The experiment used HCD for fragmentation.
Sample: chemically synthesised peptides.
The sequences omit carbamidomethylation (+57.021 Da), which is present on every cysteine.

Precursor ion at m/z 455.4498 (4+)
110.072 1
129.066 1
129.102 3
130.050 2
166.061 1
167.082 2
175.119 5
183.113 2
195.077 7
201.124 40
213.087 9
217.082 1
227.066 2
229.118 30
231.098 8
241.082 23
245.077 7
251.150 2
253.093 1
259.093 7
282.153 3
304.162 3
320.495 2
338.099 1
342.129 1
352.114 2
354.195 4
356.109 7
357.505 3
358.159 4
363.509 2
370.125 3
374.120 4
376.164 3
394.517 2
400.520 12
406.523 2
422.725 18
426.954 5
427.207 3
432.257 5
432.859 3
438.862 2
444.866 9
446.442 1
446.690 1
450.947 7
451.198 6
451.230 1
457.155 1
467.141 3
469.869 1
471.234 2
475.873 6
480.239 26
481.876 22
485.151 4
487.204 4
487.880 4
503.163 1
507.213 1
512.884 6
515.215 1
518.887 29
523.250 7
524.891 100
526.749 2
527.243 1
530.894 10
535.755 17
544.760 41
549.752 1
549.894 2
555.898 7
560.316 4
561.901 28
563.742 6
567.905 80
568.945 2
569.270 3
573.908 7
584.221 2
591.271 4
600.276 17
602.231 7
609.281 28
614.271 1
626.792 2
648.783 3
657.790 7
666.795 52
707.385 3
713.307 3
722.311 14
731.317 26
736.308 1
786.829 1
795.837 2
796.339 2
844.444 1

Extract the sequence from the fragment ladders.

Precursor m/z 455.4498, charge 4+, neutral mass 1817.770 Da.

y ladder (C-terminus first), start = water + proton (19.018):
y1 175.119: +156.101 = R
y2 304.162: +129.043 = E
y3 432.257: +128.095 = K
y4 560.316: +128.059 = Q
y5 707.385: +147.069 = F
y6 844.444: +137.059 = H
How far from the last y ion to MH+? 974.33 = a gap, not read here

Start at 1.007 (a proton) and follow the b series from the N-terminus:
b2 229.118: +228.111 = possibly D + L/I, or E + V, or M + P
b3 358.159: +129.041 = E
b4 487.204: +129.045 = E
b5 602.231: +115.027 = D

From b 602.231, y 844.444 and the neutral mass: 373.11 = a gap, not read here

So far the sequence reads (228.111 Da)EED(373.11 Da)HFQKER, with masses in place of the unread parts.

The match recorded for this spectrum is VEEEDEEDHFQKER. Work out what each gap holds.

VE accounts for the 228.111 gap (calc. 228.111).
EED accounts for the 373.11 gap (calc. 373.112).
The peptide's calculated mass is 1817.770 Da.

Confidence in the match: 99%
Matched peaks: 110.072 = immonium H | 175.119 = y1 | 201.124 = a2 | 217.082 = int. ED-CO | 227.066 = int. ED-H2O | 229.118 = b2 | 231.098 = int. EE-CO | 241.082 = int. EE-H2O | 245.077 = int. ED | 253.093 = int. DH | 259.093 = int. EE | 282.153 = y6+++ | 304.162 = y2 | 320.495 = y7+++ | 354.195 = y5++ | 356.109 = int. EED-H2O | 358.159 = b3 | 363.509 = y8+++ | 374.120 = int. EED | 406.523 = y9+++ | 422.725 = y6++ | 432.257 = y3 | 444.866 = y10+++ | 450.947 = parent-H2O++++ | 451.198 = parent-NH3++++ | 471.234 = y7-H2O++ | 480.239 = y7++ | 487.204 = b4 | 487.880 = y11+++ | 503.163 = int. EEED | 530.894 = y12+++ | 535.755 = y8-H2O++ | 544.760 = y8++ | 560.316 = y4 | 573.908 = y13+++ | 584.221 = b5-H2O | 600.276 = y9-H2O++ | 602.231 = b5 | 609.281 = y9++ | 657.790 = y10-H2O++ | 666.795 = y10++ | 707.385 = y5 | 722.311 = y11-H2O++ | 731.317 = y11++ | 786.829 = y12-H2O++ | 795.837 = y12++ | 796.339 = y12++ M+1 | 844.444 = y6